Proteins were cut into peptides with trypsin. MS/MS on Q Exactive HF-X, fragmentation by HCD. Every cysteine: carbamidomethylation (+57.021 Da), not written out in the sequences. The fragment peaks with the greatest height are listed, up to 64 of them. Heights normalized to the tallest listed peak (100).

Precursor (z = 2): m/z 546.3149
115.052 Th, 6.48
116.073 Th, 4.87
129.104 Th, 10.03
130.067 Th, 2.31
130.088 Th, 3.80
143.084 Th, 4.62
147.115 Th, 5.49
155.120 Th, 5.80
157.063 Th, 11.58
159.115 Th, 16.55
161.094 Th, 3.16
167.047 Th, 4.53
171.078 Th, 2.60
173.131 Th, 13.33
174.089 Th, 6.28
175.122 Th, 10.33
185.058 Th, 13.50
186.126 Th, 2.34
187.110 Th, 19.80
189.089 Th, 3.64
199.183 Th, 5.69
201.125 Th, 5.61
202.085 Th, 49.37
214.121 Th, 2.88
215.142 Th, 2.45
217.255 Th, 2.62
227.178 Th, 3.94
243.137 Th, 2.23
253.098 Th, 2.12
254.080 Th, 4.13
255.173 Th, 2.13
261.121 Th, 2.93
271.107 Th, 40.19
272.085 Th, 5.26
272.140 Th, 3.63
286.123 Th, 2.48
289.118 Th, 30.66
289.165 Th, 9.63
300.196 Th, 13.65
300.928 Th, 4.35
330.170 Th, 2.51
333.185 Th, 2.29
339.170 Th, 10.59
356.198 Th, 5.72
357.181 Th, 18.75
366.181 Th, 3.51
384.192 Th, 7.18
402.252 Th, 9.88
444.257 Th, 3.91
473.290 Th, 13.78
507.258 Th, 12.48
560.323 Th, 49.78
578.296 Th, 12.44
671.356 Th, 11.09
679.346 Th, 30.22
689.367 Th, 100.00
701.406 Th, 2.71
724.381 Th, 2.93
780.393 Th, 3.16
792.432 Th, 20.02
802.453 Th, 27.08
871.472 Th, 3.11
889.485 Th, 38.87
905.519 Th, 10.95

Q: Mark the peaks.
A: [(175.12, "y1"), (507.26, "y5"), (578.30, "y6"), (679.35, "y7"), (792.43, "y8"), (905.52, "y9"), (187.11, "b2"), (300.20, "b3"), (444.26, "y9-H2O^2"), (159.12, "a2")]

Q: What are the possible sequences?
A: SVILTAGTSSR
Posterior probability: 0.99
Likely also present: SNSIESAINR (2+), giving b2 202.09, b3 289.12, y2 289.17, y3 402.25, y4 473.29, y5 560.32, y6 689.37, y7 802.45, y8 889.49